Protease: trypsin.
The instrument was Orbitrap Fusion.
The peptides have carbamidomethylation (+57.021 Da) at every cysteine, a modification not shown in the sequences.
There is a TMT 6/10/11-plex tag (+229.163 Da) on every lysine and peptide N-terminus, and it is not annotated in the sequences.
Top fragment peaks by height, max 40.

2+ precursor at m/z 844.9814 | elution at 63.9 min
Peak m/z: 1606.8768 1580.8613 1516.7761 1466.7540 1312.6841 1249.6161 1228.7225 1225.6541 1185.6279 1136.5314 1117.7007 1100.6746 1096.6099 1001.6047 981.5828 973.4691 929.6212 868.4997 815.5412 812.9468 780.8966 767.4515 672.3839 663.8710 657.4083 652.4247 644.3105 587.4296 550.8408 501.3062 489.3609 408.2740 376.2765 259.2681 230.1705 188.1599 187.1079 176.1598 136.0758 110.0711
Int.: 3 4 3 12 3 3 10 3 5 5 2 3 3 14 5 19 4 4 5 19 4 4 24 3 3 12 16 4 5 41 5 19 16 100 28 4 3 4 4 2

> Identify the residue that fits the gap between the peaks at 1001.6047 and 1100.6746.
Measured gap 99.0699 versus residue mass 99.0684: a match to valine (V).

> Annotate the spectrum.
[(230.1705, "cleaved tag"), (501.3062, "b5^2+"), (550.8408, "b6^2+"), (587.4296, "b1"), (663.8710, "b8-NH3^2+"), (672.3839, "b8^2+"), (815.5412, "b3"), (1001.6047, "b5"), (1100.6746, "b6"), (1228.7225, "b7")]

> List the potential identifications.
  KIDADVQDVDL: confident
Probably co-isolated: M(+15.99)SEDLTDYLK/2 at m/z 844.94, with y1 376.2765, y2 489.3609, y3 652.4247, y4 767.4515, y5 868.4997, y6 981.5828, y7 1096.6099, y8 1225.6541, y9 1312.6841